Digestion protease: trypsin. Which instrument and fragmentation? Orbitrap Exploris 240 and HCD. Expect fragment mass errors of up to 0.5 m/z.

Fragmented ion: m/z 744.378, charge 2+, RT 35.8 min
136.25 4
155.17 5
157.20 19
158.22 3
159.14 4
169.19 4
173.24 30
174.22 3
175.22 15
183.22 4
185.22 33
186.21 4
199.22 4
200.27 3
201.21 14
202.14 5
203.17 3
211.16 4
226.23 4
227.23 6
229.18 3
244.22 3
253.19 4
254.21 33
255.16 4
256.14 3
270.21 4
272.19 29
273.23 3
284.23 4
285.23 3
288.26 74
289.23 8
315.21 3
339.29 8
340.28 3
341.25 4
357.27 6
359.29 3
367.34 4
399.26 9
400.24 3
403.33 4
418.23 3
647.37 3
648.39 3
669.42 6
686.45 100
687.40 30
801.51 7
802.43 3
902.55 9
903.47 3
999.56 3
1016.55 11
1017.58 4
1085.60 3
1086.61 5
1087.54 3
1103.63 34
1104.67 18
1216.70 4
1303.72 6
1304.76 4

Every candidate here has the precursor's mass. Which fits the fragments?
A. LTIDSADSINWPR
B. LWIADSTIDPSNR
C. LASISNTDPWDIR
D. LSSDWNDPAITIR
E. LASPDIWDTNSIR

Final answer: C, LASISNTDPWDIR.

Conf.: 0.99
Marked peaks: 175.22: y1; 288.26: y2; 403.33: y3; 686.45: y5; 801.51: y6; 902.55: y7; 1016.55: y8; 1103.63: y9; 1216.70: y10; 1303.72: y11; 185.22: b2; 272.19: b3; 802.43: b8; 270.21: y2-18; 999.56: y8-17; 1086.61: y9-17; 254.21: b3-18; 367.34: b4-18; 244.22: a3; 357.27: a4; 157.20: a2 or y1-18; 159.14: immonium W; 903.47: y7 isotope; 1017.58: y8 isotope; 1087.54: y9-17 isotope; 1104.67: y9 isotope; 1304.76: y11 isotope